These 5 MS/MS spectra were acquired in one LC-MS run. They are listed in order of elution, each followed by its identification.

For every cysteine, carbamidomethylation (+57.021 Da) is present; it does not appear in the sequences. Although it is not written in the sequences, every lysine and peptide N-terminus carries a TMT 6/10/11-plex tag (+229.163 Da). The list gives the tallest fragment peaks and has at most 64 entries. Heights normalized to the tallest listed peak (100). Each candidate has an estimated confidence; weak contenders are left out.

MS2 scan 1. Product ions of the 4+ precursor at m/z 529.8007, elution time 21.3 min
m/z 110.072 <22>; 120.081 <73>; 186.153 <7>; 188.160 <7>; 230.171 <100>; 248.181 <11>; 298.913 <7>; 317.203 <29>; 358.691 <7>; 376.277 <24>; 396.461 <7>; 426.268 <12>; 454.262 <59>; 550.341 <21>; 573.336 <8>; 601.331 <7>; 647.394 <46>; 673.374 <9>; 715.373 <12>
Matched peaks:
ion	m/z
y1 +K	376.28
y3 +SS	550.34
y4 +P	647.39
b1 +S	317.20
b2 +H	454.26
b3 +F	601.33
b4 +N	715.37
a2	426.27
a3	573.34
immonium H	110.07
immonium F	120.08
intact tag	230.17
Ranked matches:
1. SHFNPNWKPSSK | firm, 99%
PTMs: only the fixed ones
Theoretical neutral mass: 2115.1834 Da
Share of listed intensity explained: 88%
Residues the ladder does not order: P5-K8

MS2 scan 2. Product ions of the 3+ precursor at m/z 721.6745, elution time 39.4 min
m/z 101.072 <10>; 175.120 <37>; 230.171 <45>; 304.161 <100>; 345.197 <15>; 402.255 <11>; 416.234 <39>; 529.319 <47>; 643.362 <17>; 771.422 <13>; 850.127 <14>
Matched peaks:
ion	m/z
y1 +R	175.12
y2 +E	304.16
b1 +D	345.20
b2 +A	416.23
b3 +L	529.32
b4 +N	643.36
b5 +Q	771.42
immonium Q	101.07
intact tag	230.17
Ranked matches:
1. DALNQAMDEELERDER | good, 90%
PTMs: only the fixed ones
Theoretical neutral mass: 2162.0113 Da
Share of listed intensity explained: 93%
Residues the ladder does not order: A6-D14

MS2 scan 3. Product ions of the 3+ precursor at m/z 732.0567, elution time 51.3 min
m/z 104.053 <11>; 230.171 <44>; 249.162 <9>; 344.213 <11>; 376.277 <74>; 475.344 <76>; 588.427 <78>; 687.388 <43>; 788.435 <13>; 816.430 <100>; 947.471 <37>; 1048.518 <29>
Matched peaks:
ion	m/z
y1 +K	376.28
y2 +V	475.34
y3 +I	588.43
b1 +N	344.21
b4 +LTE	687.39
b5 +E	816.43
b6 +M	947.47
b7 +T	1048.52
a5	788.44
immonium M	104.05
intact tag	230.17
Ranked matches:
1. NLTEEMTSQDEVIVK | firm, 99%
PTMs: only the fixed ones
Theoretical neutral mass: 2193.1604 Da
Share of listed intensity explained: 98%
Residues the ladder does not order: L2-E4, S8-V12

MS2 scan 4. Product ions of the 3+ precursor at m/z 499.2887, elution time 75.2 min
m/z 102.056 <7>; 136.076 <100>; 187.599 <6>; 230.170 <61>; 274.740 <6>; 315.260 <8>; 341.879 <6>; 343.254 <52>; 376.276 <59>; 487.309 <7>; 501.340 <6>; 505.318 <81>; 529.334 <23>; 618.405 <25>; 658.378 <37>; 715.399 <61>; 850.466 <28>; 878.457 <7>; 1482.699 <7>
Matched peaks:
ion	m/z
y1 +K	376.28
y2 +E	505.32
y3 +L	618.41
b1 +L	343.25
b2 +W	529.33
b3 +E	658.38
b4 +G	715.40
b5 +Y	878.46
y2-H2O	487.31
a1	315.26
a2	501.34
a5	850.47
immonium E	102.06
immonium Y	136.08
intact tag	230.17
Ranked matches:
1. LWEGYLEK | firm, 99%
PTMs: only the fixed ones
Theoretical neutral mass: 1494.8488 Da
Share of listed intensity explained: 96%
Residues the ladder does not order: none

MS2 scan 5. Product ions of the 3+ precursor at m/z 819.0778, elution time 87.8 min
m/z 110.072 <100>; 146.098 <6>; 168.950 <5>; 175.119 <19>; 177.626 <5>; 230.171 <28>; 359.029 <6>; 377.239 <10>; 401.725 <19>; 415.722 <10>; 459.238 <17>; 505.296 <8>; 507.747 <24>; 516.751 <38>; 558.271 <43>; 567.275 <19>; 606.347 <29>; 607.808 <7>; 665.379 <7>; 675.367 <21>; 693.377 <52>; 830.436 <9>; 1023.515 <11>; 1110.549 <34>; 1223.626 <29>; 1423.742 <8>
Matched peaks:
ion	m/z
y1 +R	175.12
y8	1023.52
y9 +S	1110.55
y10 +L	1223.63
y12 +TV	1423.74
b1 +F	377.24
b2 +Q	505.30
b3 +T	606.35
b4 +S	693.38
b5 +H	830.44
b5++	415.72
b6++ +S	459.24
b7++ +D	516.75
b8++ +T	567.28
b4-H2O	675.37
b7-H2O++	507.75
b8-H2O++	558.27
b9-H2O++	607.81
a4	665.38
immonium H	110.07
intact tag	230.17
Ranked matches:
1. FQTSHSDTVLSSLEQYVER | firm, 99%
PTMs: only the fixed ones
Theoretical neutral mass: 2454.2230 Da
Share of listed intensity explained: 93%
Residues the ladder does not order: S12-E18

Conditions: The sample was obtained from Danio rerio. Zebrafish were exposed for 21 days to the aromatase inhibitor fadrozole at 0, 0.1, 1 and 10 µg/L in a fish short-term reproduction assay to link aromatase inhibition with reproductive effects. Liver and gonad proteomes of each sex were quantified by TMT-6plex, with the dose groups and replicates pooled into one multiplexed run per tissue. Recorded for this sample: material: liver; time: 21 days exposure. Protease for the digest: trypsin. MS instrument: Q Exactive.